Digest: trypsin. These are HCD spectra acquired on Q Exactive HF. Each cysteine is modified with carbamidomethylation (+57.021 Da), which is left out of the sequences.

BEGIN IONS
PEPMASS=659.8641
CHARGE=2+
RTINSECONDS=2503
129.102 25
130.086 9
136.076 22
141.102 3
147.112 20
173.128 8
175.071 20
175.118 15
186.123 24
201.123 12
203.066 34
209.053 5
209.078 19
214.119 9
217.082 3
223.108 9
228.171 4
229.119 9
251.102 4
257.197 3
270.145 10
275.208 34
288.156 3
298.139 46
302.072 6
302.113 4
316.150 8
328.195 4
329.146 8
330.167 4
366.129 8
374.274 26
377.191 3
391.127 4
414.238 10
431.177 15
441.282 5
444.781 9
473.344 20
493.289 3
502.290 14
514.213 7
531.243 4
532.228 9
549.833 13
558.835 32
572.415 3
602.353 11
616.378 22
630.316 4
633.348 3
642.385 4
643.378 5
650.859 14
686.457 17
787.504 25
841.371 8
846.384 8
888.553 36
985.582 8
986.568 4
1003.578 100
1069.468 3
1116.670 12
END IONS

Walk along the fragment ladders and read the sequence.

The precursor at m/z 659.8641 with charge 2+ has a neutral mass of 1317.714 Da.

y ladder from the C-terminus, baseline water + proton = 19.018:
y1 147.112: +128.094 = K
y2 275.208: +128.096 = K
y3 374.274: +99.066 = V
y4 473.344: +99.070 = V
y5 572.415: +99.071 = V
y6 686.457: +114.042 = N
y7 787.504: +101.047 = T
y8 888.553: +101.049 = T
y9 1003.578: +115.025 = D
y10 1116.670: +113.092 = L/I
End of the y ladder to MH+: 202.05 = perhaps D + S (order unknown)

The b-ion series, read from the N-terminus, with a start of 1.007 (one proton):
b2 203.066: +202.059 = perhaps A + M, or D + S (order unknown)
b3 316.150: +113.084 = L/I
b4 431.177: +115.027 = D
b5 532.228: +101.051 = T
b 846.384: +314.156 = perhaps K + W, or Q + W (order unknown)

Putting the steps together: [202.059]LDTTNVVVKK. This is not a full sequence. L is written for L/I.

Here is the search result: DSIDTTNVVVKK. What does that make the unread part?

202.059 Da is DS, whose residues add up to 202.059.
The whole peptide comes to 1317.714 Da, against 1317.714 measured.

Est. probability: 0.99
Peak identities: {"129.102": "y1-H2O+", "130.086": "y1-NH3+", "147.112": "y1+", "173.128": "internal-SI-CO", "175.071": "a2+", "186.123": "internal-NV-CO", "201.123": "internal-SI", "203.066": "b2+", "214.119": "internal-NV", "217.082": "internal-DT", "228.171": "internal-VK", "229.119": "internal-ID", "257.197": "y2-H2O+", "275.208": "y2+", "288.156": "a3+", "298.139": "b3-H2O+", "316.150": "b3+", "330.167": "internal-IDT", "374.274": "y3+", "414.238": "internal-TNVV", "431.177": "b4+", "444.781": "y8++", "473.344": "y4+", "493.289": "y9-H2O++", "502.290": "y9++", "514.213": "b5-H2O+", "532.228": "b5+", "549.833": "y10-H2O++", "558.835": "y10++", "572.415": "y5+", "602.353": "y11++", "650.859": "precursor-H2O++", "686.457": "y6+", "787.504": "y7+", "846.384": "b8+", "888.553": "y8+", "1003.578": "y9+", "1116.670": "y10+"}